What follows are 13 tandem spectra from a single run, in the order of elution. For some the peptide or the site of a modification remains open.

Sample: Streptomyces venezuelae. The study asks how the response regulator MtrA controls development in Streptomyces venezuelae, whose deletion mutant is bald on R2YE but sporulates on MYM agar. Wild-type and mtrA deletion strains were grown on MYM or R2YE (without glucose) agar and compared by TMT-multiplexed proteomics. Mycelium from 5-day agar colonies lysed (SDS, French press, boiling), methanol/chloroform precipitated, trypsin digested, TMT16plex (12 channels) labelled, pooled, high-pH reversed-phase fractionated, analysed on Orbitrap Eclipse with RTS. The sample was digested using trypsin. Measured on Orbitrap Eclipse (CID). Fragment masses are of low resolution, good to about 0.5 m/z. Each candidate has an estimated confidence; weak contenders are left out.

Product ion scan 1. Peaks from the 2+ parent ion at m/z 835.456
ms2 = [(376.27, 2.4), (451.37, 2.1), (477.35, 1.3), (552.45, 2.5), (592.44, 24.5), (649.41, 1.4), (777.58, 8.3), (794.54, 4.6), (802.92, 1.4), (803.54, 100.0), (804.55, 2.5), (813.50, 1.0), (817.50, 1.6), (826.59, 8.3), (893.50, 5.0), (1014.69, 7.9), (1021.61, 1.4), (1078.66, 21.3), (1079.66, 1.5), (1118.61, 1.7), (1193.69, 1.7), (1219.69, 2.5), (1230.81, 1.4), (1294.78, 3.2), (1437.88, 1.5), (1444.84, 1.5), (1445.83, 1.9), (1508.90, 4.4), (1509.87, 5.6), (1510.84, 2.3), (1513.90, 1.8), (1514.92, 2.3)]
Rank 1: (+304.21)-ATDGPM(+15.99)PQTK(+304.21) - 0.99
Fragment assignments: 376.27 = b1; 451.37 = y1; 477.35 = b2; 552.45 = y2; 592.44 = b3; 649.41 = b4; 777.58 = y4; 826.59 = precursor-H2O++; 893.50 = b6; 1078.66 = y7; 1079.66 = y7 13C; 1118.61 = b8; 1219.69 = b9; 1294.78 = y9

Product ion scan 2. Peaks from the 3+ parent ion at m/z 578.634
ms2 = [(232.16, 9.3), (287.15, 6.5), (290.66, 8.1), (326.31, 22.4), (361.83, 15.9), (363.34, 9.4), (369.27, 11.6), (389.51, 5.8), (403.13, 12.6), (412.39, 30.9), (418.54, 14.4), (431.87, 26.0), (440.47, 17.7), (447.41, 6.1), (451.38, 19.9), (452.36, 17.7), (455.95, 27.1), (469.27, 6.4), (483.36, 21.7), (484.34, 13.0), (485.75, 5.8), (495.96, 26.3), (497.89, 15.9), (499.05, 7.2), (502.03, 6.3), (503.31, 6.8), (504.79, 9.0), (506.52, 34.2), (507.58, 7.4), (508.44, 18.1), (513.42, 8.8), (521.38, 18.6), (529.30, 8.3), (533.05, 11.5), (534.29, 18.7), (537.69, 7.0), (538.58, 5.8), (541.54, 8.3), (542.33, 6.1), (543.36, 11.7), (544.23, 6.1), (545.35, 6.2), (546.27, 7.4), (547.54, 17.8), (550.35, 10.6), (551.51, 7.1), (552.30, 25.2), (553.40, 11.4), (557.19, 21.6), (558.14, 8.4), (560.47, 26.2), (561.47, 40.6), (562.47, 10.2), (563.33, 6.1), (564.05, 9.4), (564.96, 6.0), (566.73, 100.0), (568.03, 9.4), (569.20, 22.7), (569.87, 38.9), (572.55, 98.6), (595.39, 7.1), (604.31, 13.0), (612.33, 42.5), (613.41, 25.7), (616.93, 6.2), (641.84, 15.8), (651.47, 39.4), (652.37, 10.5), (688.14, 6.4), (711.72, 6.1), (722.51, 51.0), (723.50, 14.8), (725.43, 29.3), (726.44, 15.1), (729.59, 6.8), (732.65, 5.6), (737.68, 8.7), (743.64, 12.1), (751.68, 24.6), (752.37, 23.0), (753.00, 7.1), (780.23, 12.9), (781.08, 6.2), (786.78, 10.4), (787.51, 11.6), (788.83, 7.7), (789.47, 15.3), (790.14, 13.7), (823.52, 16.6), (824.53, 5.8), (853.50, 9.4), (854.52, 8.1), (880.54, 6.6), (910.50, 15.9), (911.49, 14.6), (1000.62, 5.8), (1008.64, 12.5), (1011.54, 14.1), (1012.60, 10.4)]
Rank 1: (+304.21)-FQAATGQLEN(+0.98)HGR - 0.95
Fragment assignments: 232.16 = y2; 369.27 = y3; 412.39 = b5++; 504.79 = b7++; 506.52 = y9++; 561.47 = b8++; 572.55 = precursor-H2O+++; 595.39 = y5-H2O; 616.93 = b9-H2O++; 641.84 = y12++; 651.47 = b3; 652.37 = b3 13C; 722.51 = b4; 723.50 = b4 13C; 823.52 = b5; 824.53 = b5 13C; 880.54 = b6; 1008.64 = b7

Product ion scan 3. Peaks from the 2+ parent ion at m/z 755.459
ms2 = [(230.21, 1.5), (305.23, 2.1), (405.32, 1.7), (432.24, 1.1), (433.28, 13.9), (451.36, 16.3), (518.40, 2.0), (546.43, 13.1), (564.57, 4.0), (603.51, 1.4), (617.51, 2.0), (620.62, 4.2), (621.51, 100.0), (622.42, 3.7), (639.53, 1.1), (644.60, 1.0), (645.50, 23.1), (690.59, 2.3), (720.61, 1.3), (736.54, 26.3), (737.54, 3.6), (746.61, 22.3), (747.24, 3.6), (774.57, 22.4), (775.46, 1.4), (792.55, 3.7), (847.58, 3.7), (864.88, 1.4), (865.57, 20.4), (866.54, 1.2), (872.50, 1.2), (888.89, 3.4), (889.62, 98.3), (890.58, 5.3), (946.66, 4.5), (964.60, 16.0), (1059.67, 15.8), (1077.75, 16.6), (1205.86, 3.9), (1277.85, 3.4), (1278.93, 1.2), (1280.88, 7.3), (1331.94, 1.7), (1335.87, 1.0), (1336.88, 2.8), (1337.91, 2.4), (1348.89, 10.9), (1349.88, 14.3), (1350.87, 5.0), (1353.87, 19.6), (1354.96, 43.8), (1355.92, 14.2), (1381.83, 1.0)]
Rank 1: (+304.21)-QLVEDGIK(+304.21) - 0.99
Fragment assignments: 405.32 = a1; 433.28 = b1 or y5++; 451.36 = y1; 518.40 = a2; 546.43 = b2; 564.57 = y2; 603.51 = y3-H2O; 617.51 = a3; 621.51 = y3; 622.42 = y3 13C; 645.50 = b3; 736.54 = y4; 737.54 = y4 13C; 746.61 = precursor-H2O++; 774.57 = b4; 775.46 = b4 13C; 847.58 = y5-H2O; 865.57 = y5; 866.54 = y5 13C; 872.50 = b5-NH3; 889.62 = b5; 890.58 = b5 13C; 964.60 = y6; 1059.67 = b7; 1077.75 = y7

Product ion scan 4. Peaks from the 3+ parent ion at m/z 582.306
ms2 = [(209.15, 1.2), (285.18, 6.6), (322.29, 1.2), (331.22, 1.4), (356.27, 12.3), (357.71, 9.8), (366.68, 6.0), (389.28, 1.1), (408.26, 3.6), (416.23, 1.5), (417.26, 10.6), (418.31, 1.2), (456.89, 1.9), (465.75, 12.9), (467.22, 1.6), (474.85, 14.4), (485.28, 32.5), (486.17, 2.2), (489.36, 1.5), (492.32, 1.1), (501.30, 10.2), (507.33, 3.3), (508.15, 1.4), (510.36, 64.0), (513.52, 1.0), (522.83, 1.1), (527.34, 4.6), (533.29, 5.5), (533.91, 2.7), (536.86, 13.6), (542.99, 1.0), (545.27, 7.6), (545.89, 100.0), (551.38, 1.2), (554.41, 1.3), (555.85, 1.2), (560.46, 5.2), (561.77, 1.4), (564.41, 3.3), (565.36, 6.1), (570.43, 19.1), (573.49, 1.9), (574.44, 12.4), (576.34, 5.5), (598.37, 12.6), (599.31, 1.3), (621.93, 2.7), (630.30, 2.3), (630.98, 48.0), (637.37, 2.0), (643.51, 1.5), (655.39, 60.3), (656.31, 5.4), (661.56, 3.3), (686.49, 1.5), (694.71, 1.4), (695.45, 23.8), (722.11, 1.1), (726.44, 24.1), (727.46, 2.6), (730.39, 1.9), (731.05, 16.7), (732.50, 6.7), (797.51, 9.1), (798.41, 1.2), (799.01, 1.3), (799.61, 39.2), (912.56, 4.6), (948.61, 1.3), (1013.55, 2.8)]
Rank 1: (+304.21)-IAATATDAAGLEAHE - 0.99
Fragment assignments: 285.18 = y2; 356.27 = y3; 417.26 = b6++; 465.75 = b7-H2O++; 474.85 = b7++; 485.28 = y4; 486.17 = y4 13C; 501.30 = b8-H2O++; 507.33 = y10++; 510.36 = b8++; 533.91 = y11-H2O++; 536.86 = b9-H2O++; 545.89 = b9++; 560.46 = b3; 565.36 = b10-H2O++; 574.44 = b10++; 576.34 = precursor-H2O+++; 598.37 = y5; 599.31 = y5 13C; 621.93 = b11-H2O++; 630.98 = b11++; 655.39 = y6; 656.31 = y6 13C; 661.56 = b4; 695.45 = b12++; 726.44 = y7; 727.46 = y7 13C; 731.05 = b13++; 732.50 = b5; 797.51 = y8; 798.41 = y8 13C; 799.61 = b14++; 912.56 = y9; 948.61 = b7; 1013.55 = y10

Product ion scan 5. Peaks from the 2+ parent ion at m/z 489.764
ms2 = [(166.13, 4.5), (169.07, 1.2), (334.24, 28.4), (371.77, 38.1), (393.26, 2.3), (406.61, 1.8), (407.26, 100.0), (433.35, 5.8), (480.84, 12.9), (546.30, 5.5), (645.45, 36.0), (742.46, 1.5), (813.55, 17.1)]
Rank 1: (+304.21)-GAPDPAF - 0.98
Fragment assignments: 166.13 = y1; 334.24 = y3; 433.35 = b2; 480.84 = precursor-H2O++; 546.30 = y5; 645.45 = b4; 742.46 = b5; 813.55 = b6

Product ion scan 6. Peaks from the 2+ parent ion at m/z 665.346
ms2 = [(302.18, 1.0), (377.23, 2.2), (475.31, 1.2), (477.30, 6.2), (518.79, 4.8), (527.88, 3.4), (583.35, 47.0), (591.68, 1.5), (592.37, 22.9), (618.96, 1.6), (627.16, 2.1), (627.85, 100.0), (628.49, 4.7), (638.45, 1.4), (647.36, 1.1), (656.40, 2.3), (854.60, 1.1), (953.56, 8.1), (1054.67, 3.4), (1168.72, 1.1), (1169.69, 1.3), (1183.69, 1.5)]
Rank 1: (+304.21)-GIYTDVTEAG - 0.90
Fragment assignments: 377.23 = y4; 592.37 = b8++; 638.45 = b3; 656.40 = precursor-H2O++; 854.60 = b5; 953.56 = b6; 1054.67 = b7; 1183.69 = b8

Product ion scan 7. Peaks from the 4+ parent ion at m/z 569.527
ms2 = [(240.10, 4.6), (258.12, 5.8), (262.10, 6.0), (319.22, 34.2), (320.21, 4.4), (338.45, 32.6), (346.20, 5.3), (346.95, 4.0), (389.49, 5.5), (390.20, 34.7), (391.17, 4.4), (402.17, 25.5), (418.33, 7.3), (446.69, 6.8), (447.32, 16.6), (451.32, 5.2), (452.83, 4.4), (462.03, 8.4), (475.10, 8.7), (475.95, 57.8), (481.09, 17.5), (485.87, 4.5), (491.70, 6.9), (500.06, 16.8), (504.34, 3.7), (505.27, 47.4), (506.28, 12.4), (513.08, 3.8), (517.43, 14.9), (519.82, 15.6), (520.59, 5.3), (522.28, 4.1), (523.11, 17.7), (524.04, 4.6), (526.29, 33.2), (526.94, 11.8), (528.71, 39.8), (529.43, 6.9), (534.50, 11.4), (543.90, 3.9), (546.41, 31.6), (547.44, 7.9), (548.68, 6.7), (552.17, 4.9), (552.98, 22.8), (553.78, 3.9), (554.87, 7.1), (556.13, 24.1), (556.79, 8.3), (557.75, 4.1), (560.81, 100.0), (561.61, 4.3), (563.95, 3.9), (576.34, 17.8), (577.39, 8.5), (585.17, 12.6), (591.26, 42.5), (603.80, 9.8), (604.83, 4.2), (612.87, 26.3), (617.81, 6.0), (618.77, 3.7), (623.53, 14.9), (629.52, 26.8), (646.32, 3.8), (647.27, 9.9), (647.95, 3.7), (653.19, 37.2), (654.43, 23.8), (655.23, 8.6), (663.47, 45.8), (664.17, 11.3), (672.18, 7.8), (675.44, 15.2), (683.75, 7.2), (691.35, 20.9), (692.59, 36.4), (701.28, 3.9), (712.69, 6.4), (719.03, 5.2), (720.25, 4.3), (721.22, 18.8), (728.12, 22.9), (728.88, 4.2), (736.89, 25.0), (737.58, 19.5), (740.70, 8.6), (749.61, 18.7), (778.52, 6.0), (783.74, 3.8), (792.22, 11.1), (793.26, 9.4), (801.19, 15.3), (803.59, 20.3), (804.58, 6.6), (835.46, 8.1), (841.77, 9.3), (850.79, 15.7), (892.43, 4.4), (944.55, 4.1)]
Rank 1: (+304.21)-SIAVC(+57.02)GVMSEMC(+57.02)VQ(+0.98)ATAR - 0.40
Fragment assignments: 418.33 = y4; 505.27 = b2; 506.28 = b2 13C; 576.34 = b3; 646.32 = y6; 675.44 = b4; 692.59 = y12++; 721.22 = y13++; 801.19 = y14++; 835.46 = b5; 850.79 = y15++; 892.43 = b6

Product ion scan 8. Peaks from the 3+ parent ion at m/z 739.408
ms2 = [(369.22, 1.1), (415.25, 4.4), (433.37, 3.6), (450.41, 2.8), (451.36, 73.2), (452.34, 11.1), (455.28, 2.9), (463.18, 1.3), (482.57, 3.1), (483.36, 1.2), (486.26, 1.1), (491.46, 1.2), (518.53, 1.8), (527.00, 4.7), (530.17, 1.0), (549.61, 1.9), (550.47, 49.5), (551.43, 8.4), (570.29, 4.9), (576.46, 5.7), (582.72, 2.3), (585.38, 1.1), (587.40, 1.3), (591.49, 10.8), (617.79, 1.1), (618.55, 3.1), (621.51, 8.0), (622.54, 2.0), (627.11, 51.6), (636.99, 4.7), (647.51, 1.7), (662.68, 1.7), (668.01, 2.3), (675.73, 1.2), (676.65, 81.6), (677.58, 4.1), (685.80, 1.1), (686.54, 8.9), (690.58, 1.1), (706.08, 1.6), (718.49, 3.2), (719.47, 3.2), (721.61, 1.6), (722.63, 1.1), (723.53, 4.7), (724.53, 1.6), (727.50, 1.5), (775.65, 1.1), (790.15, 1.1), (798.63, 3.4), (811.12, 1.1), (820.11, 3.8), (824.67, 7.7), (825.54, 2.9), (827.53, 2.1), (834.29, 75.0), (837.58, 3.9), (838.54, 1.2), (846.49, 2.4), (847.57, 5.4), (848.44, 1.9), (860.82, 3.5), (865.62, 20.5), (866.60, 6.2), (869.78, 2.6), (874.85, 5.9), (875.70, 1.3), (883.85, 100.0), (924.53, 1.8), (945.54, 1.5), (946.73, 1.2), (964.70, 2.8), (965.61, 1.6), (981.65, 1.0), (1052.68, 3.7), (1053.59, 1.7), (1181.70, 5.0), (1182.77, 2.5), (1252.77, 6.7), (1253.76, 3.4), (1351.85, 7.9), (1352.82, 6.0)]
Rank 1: (+304.21)-SALFNSGAEAVEN(+0.98)AVK(+304.21) - 0.98
Fragment assignments: 451.36 = y1; 452.34 = y1 13C; 527.00 = b8++; 550.47 = y2; 551.43 = y2 13C; 576.46 = b3; 591.49 = b9++; 621.51 = y3; 622.54 = y3 13C; 627.11 = b10++; 676.65 = b11++; 718.49 = y4-H2O; 723.53 = b4; 724.53 = b4 13C; 798.63 = b13++; 834.29 = b14++; 837.58 = b5; 838.54 = b5 13C; 847.57 = y5-H2O; 848.44 = y5-H2O 13C; 865.62 = y5; 866.60 = y5 13C; 883.85 = b15++; 964.70 = y6; 965.61 = y6 13C; 1052.68 = b8; 1053.59 = b8 13C; 1181.70 = b9; 1182.77 = b9 13C; 1252.77 = b10; 1253.76 = b10 13C; 1351.85 = b11; 1352.82 = b11 13C

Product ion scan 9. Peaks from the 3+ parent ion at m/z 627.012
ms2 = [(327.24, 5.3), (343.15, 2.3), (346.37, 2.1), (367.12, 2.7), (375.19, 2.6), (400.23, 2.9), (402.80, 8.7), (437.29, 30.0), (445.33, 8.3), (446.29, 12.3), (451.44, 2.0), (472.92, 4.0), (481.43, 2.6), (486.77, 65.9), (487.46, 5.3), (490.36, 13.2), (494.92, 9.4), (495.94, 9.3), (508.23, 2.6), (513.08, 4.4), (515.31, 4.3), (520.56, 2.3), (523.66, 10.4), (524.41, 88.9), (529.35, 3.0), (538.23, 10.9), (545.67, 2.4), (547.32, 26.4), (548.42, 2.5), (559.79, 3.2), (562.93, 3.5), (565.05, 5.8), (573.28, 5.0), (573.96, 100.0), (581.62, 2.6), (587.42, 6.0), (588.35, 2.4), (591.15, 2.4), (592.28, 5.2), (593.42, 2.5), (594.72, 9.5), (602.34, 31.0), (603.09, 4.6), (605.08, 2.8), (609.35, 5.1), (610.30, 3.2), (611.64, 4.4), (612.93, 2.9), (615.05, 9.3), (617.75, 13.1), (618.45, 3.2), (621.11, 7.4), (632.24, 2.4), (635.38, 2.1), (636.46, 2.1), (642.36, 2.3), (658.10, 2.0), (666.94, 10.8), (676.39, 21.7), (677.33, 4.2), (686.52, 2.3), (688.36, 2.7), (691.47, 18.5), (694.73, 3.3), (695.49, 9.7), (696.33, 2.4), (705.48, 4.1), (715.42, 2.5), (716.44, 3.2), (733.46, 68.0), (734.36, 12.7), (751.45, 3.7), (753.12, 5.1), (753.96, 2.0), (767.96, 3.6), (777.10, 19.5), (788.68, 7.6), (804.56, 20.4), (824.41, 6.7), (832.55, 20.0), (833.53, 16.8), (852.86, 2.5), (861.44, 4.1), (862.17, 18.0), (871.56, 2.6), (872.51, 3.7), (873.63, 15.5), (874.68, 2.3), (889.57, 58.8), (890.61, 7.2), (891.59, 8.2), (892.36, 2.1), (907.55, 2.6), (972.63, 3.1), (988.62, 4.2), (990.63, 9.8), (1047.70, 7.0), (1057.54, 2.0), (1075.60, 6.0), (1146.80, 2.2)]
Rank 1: no confident match

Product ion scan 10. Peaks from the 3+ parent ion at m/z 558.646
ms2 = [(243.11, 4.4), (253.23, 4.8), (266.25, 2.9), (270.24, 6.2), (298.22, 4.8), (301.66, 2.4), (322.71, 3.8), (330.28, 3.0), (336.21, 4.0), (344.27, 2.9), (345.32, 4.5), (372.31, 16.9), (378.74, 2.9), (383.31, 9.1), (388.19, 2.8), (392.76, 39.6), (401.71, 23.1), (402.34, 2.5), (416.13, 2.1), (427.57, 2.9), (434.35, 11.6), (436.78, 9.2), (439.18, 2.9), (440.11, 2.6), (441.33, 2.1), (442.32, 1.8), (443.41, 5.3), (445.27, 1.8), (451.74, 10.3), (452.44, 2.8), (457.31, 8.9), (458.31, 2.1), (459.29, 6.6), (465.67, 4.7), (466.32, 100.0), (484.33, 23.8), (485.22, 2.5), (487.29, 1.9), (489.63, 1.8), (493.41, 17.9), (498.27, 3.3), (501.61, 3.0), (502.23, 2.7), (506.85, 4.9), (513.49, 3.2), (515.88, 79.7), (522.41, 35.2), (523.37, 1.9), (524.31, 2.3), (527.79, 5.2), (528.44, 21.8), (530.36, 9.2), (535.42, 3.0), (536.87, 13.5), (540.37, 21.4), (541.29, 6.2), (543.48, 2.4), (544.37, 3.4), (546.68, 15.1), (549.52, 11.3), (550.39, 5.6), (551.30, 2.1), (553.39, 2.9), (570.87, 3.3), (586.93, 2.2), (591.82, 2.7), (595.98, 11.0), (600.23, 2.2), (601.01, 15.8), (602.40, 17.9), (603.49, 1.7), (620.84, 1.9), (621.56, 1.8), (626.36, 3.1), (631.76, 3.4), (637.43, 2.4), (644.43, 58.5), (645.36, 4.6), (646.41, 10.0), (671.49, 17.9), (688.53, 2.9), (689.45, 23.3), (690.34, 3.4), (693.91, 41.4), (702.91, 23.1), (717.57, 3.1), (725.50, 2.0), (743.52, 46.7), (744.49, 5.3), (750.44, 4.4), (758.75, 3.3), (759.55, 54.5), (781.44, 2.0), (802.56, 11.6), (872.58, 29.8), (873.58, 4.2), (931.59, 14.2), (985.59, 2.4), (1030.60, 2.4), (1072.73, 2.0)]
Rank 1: unassigned

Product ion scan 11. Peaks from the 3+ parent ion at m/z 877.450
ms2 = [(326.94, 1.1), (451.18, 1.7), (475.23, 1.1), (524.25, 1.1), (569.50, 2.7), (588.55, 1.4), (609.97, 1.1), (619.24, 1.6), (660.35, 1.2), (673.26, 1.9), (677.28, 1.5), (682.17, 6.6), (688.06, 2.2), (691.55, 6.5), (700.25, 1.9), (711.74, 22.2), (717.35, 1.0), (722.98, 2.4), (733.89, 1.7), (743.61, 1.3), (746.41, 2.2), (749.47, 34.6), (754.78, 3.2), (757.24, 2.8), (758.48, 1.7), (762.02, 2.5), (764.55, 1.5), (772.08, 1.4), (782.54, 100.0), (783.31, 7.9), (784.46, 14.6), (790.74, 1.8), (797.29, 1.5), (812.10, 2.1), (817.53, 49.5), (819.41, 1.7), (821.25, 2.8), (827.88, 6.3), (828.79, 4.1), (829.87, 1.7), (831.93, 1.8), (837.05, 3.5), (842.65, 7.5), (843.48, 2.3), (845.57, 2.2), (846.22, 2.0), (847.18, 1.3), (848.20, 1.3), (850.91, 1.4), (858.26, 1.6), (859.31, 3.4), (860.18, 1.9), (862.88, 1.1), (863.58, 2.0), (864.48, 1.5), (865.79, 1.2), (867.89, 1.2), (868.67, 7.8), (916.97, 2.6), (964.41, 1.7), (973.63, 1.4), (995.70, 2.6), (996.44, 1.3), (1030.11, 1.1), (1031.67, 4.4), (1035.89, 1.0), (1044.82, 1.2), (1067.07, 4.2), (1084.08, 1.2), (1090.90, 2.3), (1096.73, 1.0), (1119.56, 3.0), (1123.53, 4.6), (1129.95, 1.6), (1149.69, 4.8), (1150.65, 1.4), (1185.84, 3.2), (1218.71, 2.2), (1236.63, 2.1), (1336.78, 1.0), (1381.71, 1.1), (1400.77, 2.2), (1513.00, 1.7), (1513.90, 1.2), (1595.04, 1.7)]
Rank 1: no peptide assigned

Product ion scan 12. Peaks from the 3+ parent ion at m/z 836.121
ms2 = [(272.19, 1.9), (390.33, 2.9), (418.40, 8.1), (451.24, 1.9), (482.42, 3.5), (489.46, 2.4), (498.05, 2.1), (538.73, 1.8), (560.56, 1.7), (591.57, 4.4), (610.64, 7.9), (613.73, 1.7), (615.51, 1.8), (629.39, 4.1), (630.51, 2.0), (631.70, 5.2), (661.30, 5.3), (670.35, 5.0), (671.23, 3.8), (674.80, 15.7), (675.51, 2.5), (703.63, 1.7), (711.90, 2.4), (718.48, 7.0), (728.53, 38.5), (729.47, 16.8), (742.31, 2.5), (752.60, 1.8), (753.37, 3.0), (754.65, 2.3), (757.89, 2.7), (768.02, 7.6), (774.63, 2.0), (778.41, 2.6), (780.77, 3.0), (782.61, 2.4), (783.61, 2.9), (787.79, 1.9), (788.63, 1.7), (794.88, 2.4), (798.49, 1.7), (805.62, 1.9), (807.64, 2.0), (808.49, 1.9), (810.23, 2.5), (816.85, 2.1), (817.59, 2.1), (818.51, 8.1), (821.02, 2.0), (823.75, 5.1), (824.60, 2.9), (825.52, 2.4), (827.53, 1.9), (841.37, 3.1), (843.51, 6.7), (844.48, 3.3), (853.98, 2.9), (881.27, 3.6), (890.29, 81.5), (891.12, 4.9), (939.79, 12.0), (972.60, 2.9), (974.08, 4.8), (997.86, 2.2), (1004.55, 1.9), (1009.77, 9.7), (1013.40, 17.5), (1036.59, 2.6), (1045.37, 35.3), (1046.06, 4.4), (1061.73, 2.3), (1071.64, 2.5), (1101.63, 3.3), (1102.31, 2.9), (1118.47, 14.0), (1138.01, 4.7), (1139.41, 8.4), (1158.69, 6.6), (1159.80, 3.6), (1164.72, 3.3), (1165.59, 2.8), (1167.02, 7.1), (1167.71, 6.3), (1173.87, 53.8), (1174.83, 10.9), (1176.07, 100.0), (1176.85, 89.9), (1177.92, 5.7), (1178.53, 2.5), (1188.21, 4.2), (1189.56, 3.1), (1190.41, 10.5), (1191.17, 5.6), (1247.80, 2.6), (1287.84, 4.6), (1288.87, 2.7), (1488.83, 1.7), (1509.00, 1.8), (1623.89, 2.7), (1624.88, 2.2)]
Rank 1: (+304.21)-IAAGGPILAEESVEDVFPLPR with a sodium ion in place of a proton (+21.982 Da) (unlocalised) - 0.90
Fragment assignments: 272.19 = y2; 390.33 = a1; 418.40 = b1; 482.42 = y4; 489.46 = b2; 629.39 = y5; 630.51 = y5 13C; 674.80 = b11++; 718.48 = b12++; 728.53 = y6; 729.47 = y6 13C; 768.02 = b13++; 843.51 = y7; 844.48 = y7 13C; 890.29 = b15++; 939.79 = b16++; 972.60 = y8; 974.08 = y18++; 1009.77 = y19++; 1013.40 = b17++; 1045.37 = y20++; 1061.73 = b18++; 1071.64 = y9; 1118.47 = b19++; 1158.69 = y10; 1159.80 = y10 13C; 1287.84 = y11; 1288.87 = y11 13C

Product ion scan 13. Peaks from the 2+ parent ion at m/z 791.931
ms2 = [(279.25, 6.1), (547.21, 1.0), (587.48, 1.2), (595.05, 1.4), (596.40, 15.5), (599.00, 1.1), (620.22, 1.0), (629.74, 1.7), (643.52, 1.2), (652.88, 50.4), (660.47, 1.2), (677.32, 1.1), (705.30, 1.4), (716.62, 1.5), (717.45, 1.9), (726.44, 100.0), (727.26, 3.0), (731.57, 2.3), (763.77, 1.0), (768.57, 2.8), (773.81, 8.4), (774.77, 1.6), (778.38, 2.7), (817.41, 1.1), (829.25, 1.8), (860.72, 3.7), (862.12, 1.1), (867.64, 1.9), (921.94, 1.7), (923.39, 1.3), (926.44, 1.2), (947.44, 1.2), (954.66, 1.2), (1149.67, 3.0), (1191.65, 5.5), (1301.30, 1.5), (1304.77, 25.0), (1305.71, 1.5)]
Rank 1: (+304.21)-ELLAESDELFL - 0.90
Fragment assignments: 279.25 = y2; 731.57 = b4; 860.72 = b5; 1149.67 = y10; 1191.65 = b8; 1304.77 = b9; 1305.71 = b9 13C